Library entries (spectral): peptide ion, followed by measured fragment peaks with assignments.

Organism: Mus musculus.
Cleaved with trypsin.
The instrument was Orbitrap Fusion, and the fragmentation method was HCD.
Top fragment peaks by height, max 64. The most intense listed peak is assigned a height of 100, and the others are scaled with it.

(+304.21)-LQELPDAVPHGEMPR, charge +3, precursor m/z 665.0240
- (102.055,5) "immonium E"
- (110.071,21) "immonium H"
- (136.076,21)
- (166.061,5)
- (173.494,6)
- (173.504,7)
- (207.124,6) "int(PH-CO)"
- (213.087,34) "int(PD)"
- (230.171,10)
- (235.119,16) "int(PH)"
- (255.146,6) "y2-NH3"
- (272.172,7) "y2"
- (273.684,5)
- (284.125,26) "int(PDA)"
- (305.216,15) "cleaved tag"
- (323.226,5)
- (338.205,7)
- (355.199,6)
- (363.672,26) "y6²⁺"
- (368.664,23)
- (388.290,9)
- (390.305,7) "a1"
- (403.192,6) "y7-H2O²⁺"
- (403.214,6) "y3"
- (404.285,10)
- (412.199,14) "y7²⁺"
- (418.300,27) "b1"
- (421.183,4) "int(PHGE)"
- (451.322,22)
- (532.344,9)
- (546.360,22) "b2"
- (552.225,7) "int(PHGEM)"
- (565.365,5)
- (589.278,32) "y5"
- (590.387,5)
- (622.386,8)
- (623.406,5)
- (631.412,17)
- (647.406,8) "a3"
- (648.395,9)
- (662.432,6)
- (663.402,8)
- (675.402,85) "b3"
- (723.433,6)
- (726.336,14) "y6"
- (760.491,9) "a4"
- (788.486,57) "b4"
- (794.473,20)
- (796.010,5)
- (823.389,100) "y7"
- (835.454,5)
- (838.995,4)
- (852.989,4)
- (860.469,6)
- (870.994,5)
- (922.457,7) "y8"
- (957.538,5)
- (993.496,13) "y9"
- (1000.564,16) "b6"
- (1022.576,6)
- (1071.601,16) "b7"
- (1108.521,5) "y10"
- (1170.669,5) "b8"
- (1205.574,19) "y11"
Confidence: 99%

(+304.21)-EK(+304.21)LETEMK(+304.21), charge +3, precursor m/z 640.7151
- (102.055,10) "immonium E"
- (110.072,22)
- (120.081,9)
- (136.076,14)
- (173.493,50)
- (173.503,100)
- (175.119,16)
- (230.171,40)
- (232.177,11)
- (233.180,15)
- (305.215,34) "cleaved tag"
- (323.227,20)
- (360.452,9)
- (388.289,15)
- (401.169,8)
- (417.140,9)
- (417.263,20)
- (433.274,10)
- (433.783,13) "b2²⁺"
- (434.258,26) "b1"
- (451.322,71) "y1"
- (456.353,8)
- (476.752,8)
- (490.330,15) "b3²⁺"
- (535.745,14)
- (550.389,9)
- (554.851,16) "b4²⁺"
- (582.363,19) "y2"
- (602.574,10)
- (608.375,14)
- (634.719,11) "parent-H2O³⁺"
- (669.896,29) "b6²⁺"
- (673.383,14)
- (678.396,9)
- (688.401,11)
- (711.407,12) "y3"
- (743.944,18) "y7²⁺"
- (750.483,9)
- (791.414,15)
- (801.333,16)
- (808.470,10)
- (812.457,16) "y4"
- (844.488,13)
- (845.996,18)
- (858.505,21)
- (871.501,11)
- (879.506,37)
- (880.003,73)
- (883.011,65)
- (941.495,16) "y5"
- (1054.580,14) "y6"
- (1114.336,8)
- (1118.598,9)
- (1182.653,10)
- (1183.652,12)
- (1579.854,13)
- (1595.874,20)
- (1597.863,30)
- (1599.863,23)
- (1603.886,23)
- (1605.878,26)
- (1609.894,26)
- (1611.893,26)
- (1849.200,13)
Confidence: 99%

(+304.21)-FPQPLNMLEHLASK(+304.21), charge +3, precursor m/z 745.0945
- (108.674,6)
- (109.817,5)
- (110.072,19) "immonium H"
- (110.562,6)
- (111.254,6)
- (114.270,6)
- (136.076,7)
- (136.892,7)
- (170.724,8)
- (173.494,46)
- (173.503,100)
- (190.212,8)
- (202.266,10)
- (206.255,11)
- (211.815,8)
- (226.120,15)
- (244.158,9)
- (287.006,10)
- (289.954,9)
- (305.215,11) "cleaved tag"
- (325.188,11) "int(PLN)"
- (425.160,10)
- (428.564,11)
- (430.274,10) "y5²⁺"
- (451.321,18) "y1"
- (452.285,30) "b1"
- (476.790,9)
- (476.966,12)
- (477.007,12)
- (477.044,19)
- (538.350,11) "y2"
- (566.814,15)
- (609.392,39) "y3"
- (621.118,11)
- (677.397,45) "b3"
- (722.478,15) "y4"
- (775.612,10)
- (976.400,11)
- (1009.733,12)
Confidence: 99%